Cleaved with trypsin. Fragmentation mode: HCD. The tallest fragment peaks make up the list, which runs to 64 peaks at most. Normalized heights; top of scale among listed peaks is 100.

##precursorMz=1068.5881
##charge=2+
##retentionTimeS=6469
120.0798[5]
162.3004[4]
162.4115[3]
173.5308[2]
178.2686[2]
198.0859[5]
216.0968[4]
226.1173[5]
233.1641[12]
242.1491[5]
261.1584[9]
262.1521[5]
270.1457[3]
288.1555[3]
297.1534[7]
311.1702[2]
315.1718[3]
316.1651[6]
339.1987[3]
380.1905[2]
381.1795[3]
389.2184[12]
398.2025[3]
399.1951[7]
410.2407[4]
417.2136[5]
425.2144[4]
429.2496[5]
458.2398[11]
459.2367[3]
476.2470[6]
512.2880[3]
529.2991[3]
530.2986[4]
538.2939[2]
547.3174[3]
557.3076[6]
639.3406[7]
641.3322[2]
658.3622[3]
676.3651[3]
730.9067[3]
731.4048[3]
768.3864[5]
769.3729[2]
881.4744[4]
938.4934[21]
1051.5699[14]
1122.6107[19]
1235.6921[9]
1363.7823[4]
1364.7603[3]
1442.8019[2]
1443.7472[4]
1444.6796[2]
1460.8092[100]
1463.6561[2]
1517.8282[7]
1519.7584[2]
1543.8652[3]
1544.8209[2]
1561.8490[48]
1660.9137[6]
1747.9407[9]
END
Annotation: 262.1521 -> y2 | 425.2144 -> y3 | 538.2939 -> y4 | 639.3406 -> y5 | 768.3864 -> y6 | 881.4744 -> y7 | 938.4934 -> y8 | 1051.5699 -> y9 | 1122.6107 -> y10 | 1235.6921 -> y11 | 1363.7823 -> y12 | 1460.8092 -> y13 | 730.9067 -> y13(2+) | 1561.8490 -> y14 | 1660.9137 -> y15 | 1747.9407 -> y16 | 261.1584 -> b2 | 389.2184 -> b3 | 476.2470 -> b4 | 676.3651 -> b6 | 1442.8019 -> y13-H2O | 1543.8652 -> y14-H2O | 1544.8209 -> y14-NH3 | 458.2398 -> b4-H2O | 557.3076 -> b5-H2O | 658.3622 -> b6-H2O | 233.1641 -> a2 | 198.0859 -> int(QS-H2O) | 216.0968 -> int(QS) | 226.1173 -> int(PQ) | 242.1491 -> int(LQ) | 270.1457 -> int(SVT-H2O) | 288.1555 -> int(SVT) | 339.1987 -> int(PQL) | 410.2407 -> int(PQLA) | 120.0798 -> imm(F) | 731.4048 -> y13(2+) M+1
Call: FLQSVTPQLALGLETLYSR - 0.99
PTMs: none; Theoretical neutral mass: 2135.1627 Da; Precursor mass error: -0.5 ppm; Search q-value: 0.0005; Precursor neutral mass: 2135.162 Da; Peptide ends: one end was not made by the enzyme; Residues whose order the peaks leave open: F1-L2, S18-R19